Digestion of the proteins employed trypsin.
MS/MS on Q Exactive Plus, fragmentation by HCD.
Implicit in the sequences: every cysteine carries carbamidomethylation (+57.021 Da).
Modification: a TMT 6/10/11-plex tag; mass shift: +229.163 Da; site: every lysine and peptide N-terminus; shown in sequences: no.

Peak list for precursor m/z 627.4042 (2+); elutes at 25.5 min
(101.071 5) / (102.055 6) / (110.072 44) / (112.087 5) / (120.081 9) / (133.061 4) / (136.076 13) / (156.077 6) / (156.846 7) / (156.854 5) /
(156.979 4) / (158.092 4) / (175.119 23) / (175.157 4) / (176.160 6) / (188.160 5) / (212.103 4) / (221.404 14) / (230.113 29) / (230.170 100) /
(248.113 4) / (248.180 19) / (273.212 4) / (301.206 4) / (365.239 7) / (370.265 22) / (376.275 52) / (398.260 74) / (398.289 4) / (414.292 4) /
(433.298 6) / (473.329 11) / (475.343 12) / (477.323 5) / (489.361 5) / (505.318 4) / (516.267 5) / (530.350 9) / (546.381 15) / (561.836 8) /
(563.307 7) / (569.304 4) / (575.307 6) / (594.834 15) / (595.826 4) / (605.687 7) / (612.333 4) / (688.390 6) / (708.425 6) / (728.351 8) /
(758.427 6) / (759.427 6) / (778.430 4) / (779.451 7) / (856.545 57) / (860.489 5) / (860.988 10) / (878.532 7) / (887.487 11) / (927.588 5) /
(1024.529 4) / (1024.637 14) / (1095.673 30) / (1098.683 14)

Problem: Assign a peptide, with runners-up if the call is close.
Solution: PAPGGVAVK, 0.98

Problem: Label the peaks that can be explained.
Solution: 212.103 internal PGG, 230.170 tag ion, 370.265 a2, 376.275 y1, 398.260 b2, 475.343 y2, 546.381 y3, 708.425 b6, 856.545 y7, 878.532 b8, 927.588 y8

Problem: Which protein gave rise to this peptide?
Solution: Heterodisulfide reductase subunit B (E8L03_07130, A0ABX6NER2), residues 112 to 120; number of other genes with the same peptide: 2.